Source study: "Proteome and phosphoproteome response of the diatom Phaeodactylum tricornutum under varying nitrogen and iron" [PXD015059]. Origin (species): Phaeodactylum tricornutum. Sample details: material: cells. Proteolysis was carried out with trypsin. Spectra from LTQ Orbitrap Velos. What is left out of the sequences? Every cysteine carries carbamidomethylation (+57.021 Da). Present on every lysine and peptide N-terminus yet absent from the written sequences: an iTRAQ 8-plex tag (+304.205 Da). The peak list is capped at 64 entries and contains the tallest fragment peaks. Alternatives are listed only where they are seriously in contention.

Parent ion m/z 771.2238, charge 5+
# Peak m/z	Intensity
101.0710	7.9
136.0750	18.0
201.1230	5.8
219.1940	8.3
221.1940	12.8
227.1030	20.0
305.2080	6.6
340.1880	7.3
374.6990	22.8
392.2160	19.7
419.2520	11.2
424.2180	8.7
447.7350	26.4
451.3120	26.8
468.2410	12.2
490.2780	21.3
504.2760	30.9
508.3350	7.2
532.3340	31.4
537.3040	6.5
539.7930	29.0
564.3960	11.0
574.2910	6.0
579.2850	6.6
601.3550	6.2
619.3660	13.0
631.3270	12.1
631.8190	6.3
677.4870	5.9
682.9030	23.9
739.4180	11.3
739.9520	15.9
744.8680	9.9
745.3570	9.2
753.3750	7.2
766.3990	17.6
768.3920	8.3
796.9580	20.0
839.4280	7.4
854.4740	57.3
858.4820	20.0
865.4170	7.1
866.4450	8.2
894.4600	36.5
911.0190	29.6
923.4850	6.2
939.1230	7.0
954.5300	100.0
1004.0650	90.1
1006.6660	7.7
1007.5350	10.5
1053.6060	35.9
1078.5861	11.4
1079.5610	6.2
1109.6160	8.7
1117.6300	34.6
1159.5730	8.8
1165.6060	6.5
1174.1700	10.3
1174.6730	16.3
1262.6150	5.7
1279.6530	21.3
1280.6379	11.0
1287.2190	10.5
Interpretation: NISM(ox)QIASNPEIQVVSLDDISDLTKIEVR
Estimated confidence: very strong
Mods: oxidation on M4; Molecular formula: C152[13C]14H283N43[15N]2O56S; Calculated monoisotopic mass: 3851.0811 Da; Precursor mass error: +0.4 ppm; Share of listed intensity explained: 61%; Backbone bonds with an ion: 18 of 28; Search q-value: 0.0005; Observed mass: 3851.083 Da; Stretches of unproven order: P10-E11, D19-I20, S21-R29
Fragment annotation: 101.07: Imm-Q, 201.12: internal IS, 227.10: internal PE, 340.19: internal PEI, 419.25: b1, 468.24: internal PEIQ, 532.33: b2, 601.36: b3-H2O, 619.37: b3, 682.90: y9^2, 766.40: b4, 796.96: y11^2, 854.47: y12^2, 858.48: y20^3, 894.46: b5, 911.02: y13^2, 954.53: y14^2, 1004.07: y15^2, 1007.54: b6, 1053.61: y16^2, 1078.59: b7, 1117.63: y17^2, 1165.61: b8, 1174.17: y18^2, 1174.67: y18^2 13C, 1262.62: b9-NH3, 1279.65: b9, 1287.22: y20^2